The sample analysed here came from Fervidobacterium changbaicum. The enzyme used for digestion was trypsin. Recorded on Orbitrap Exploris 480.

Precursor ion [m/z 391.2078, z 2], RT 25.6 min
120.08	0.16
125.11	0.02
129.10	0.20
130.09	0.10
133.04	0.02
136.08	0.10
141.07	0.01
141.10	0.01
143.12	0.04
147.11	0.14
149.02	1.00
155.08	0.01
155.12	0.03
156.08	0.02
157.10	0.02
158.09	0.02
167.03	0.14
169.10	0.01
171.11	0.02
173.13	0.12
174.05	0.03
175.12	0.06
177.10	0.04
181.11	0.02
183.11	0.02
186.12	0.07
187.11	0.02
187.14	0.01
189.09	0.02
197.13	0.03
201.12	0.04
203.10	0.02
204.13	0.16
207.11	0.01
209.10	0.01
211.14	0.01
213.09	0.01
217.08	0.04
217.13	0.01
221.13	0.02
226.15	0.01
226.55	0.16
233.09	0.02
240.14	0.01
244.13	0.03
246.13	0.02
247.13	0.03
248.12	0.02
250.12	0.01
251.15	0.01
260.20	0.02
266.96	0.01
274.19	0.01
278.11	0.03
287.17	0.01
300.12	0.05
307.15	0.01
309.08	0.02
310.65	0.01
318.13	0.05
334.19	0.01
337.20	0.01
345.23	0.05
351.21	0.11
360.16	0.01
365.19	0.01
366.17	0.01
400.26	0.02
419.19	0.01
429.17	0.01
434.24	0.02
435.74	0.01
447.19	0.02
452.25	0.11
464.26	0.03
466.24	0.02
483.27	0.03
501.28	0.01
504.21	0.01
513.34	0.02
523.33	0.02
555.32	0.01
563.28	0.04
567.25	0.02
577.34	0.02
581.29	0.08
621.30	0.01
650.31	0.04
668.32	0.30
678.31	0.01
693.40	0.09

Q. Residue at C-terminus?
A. Lysine, K.

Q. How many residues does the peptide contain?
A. 7 residues.

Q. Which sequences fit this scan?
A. LSETFGK
ID confidence: confident, 99%

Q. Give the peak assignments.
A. F immonium (120.08) | y1-18 (129.10) | y1-17 (130.09) | y1 (147.11) | a2 (173.13) | b2-18 (183.11) | y2-18 (186.12) | y2-17 (187.11) | b2 (201.12) | y2 (204.13) | internal-SET-18 (300.12) | internal-SET (318.13) | y4-18 (434.24) | y4 (452.25) | y5-18 (563.28) | y5 (581.29) | y6-18 (650.31) | y6 (668.32)